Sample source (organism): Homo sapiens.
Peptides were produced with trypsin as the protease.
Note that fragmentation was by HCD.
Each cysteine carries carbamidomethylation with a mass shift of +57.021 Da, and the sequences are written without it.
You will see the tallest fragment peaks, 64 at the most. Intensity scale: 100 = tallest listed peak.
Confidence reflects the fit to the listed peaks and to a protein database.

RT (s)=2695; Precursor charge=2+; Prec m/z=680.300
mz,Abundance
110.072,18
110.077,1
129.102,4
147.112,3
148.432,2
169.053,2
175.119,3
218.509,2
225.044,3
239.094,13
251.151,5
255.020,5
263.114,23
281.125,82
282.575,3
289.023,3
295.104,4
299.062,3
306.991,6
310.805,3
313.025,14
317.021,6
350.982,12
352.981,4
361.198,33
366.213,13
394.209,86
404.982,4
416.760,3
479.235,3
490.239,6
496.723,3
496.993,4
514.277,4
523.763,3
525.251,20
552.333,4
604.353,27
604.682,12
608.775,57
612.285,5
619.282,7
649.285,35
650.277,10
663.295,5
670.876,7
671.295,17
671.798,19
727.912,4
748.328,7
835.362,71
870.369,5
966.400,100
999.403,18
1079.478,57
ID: (ac)-THLMSEEEWR - good
Modified residues: acetylation on the N-terminus
Formula: C58H86N16O20S
Monoisotopic mass: 1358.5925 Da
Matched intensity: 74%
Bond coverage: 9 of 9
Neutral mass: 1358.585 Da
Stretches of unproven order: none
Fragment matches:
110.072  H immonium
175.119  y1+
251.151  internal-HL
263.114  b2-H2O+
281.125  b2+
361.198  y2+
366.213  a3+
394.209  b3+
490.239  y3+
525.251  b4+
608.775  y9++
612.285  b5+
619.282  y4+
671.295  parent-H2O++
671.798  parent-NH3++
748.328  y5+
835.362  y6+
870.369  b7+
966.400  y7+
999.403  b8+
1079.478  y8+